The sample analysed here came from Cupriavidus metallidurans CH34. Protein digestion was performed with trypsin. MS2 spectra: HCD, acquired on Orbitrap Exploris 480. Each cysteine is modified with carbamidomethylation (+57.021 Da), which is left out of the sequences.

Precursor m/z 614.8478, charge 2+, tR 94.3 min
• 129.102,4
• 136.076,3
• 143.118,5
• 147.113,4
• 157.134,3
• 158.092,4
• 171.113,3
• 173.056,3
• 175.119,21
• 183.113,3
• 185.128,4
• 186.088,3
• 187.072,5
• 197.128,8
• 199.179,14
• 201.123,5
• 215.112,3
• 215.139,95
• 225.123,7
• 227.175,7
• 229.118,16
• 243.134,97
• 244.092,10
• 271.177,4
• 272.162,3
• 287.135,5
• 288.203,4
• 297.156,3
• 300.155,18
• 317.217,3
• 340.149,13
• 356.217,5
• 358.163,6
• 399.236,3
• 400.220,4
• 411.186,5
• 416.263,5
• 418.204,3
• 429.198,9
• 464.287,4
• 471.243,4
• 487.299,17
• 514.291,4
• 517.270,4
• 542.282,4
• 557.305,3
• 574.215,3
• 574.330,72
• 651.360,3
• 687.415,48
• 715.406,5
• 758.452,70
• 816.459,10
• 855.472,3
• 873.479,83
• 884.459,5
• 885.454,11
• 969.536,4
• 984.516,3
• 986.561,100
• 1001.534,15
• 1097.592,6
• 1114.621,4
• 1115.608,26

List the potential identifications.
IELDALSAQLR
Posterior probability: 0.99

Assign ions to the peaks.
{"986.561": "y9", "243.134": "b2", "215.139": "a2", "873.479": "y8", "574.330": "y5", "758.452": "y7", "687.415": "y6", "1115.608": "y10", "175.119": "y1", "300.155": "LDA internal", "487.299": "y4", "229.118": "LD internal", "340.149": "ELD-18 internal", "429.198": "ELDA internal", "225.123": "b2-18", "1097.592": "y10-18", "358.163": "ELD internal", "356.217": "b3", "287.135": "SAQ internal", "201.123": "LS internal", "187.072": "DA internal", "416.263": "y3", "288.203": "y2", "542.282": "b5", "514.291": "a5", "471.243": "b4", "271.177": "y2-17", "185.128": "AL internal", "158.092": "y1-17", "400.220": "LSAQ internal", "969.536": "y9-17", "157.134": "AL-28 internal", "272.162": "ALS internal", "183.113": "LS-18 internal", "557.305": "y5-17", "399.236": "y3-17", "855.472": "y8-18"}

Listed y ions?
y1, y2, y3, y4, y5, y6, y7, y8, y9 and y10.

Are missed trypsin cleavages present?
Missed cleavages: none.

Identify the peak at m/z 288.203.
Identity of m/z 288.203: y2 - the last 2 residues (LR), charge 1+.

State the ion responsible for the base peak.
Ion y9 is the peak at m/z 986.561: the last 9 residues (LDALSAQLR), charge 1+.